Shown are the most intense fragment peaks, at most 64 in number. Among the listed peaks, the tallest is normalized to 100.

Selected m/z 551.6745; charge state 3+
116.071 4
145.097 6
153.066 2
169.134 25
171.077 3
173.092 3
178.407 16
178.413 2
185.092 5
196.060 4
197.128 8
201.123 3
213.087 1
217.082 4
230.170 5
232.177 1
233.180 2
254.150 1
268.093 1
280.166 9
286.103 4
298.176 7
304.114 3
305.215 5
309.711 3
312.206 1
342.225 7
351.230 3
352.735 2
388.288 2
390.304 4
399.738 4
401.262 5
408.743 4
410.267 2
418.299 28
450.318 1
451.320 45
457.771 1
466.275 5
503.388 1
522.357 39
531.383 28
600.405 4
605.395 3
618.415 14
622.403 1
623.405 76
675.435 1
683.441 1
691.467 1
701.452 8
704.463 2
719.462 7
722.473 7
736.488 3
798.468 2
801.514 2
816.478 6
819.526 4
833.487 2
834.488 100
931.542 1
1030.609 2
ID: (+304.21)-LLSTDPVTAK(+304.21) (confidence 99%)
Elemental formula: C62[13C]14H131N13[15N]4O22 | Theoretical neutral mass: 1652.0006 Da | Precursor error: +0.7 ppm | Matched intensity: 85% | Cleavages seen: 9 of 9 | Protein: AP-2 complex subunit beta (AP2B1, P63010) | Organism: Homo sapiens | Precursor neutral mass: 1652.002 Da | Order taken from the database: none
Peak identities: 834.49: b(5) | 623.41: y(3) | 451.32: y(1) | 522.36: y(2) | 531.38: b(2) | 418.30: b(1) | 169.13: internal-PV-CO | 618.42: b(3) | 280.17: internal-PVT-H2O | 197.13: internal-PV | 701.45: b(4)-H2O | 298.18: internal-PVT | 722.47: y(4) | 719.46: b(4) | 145.10: internal-TA-CO | 816.48: b(5)-H2O | 305.22: tag ion | 185.09: internal-DP-CO | 401.26: y(5)-H2O^2+ | 286.10: internal-STD-H2O | 600.41: b(3)-H2O | 390.30: a(1) | 217.08: internal-TD | 819.53: y(5) | 201.12: internal-LS | 605.40: y(3)-H2O | 173.09: internal-TA | 304.11: internal-STD | 352.74: y(4)-H2O^2+ | 410.27: y(5)^2+ | 1030.61: b(7) | 704.46: y(4)-H2O | 801.51: y(5)-H2O | 691.47: a(4) | 503.39: a(2) | 213.09: internal-DP | 931.54: b(6) | 312.21: y(3)^2+

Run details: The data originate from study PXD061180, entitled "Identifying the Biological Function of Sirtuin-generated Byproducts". The sample was taken from Homo sapiens. Recorded for this sample: strain: HCT116; material: cell lysate; extract: soluble fraction after 48-58 °C heat gradient; multiplexed treatments: water control, O-acetyl-ADP-ribose, ADP-ribose, nicotinamide, NAD, AMP (1 mM each). The enzyme used for digestion was trypsin. The fragmentation method was HCD, and the measurements were made on Orbitrap Fusion Lumos.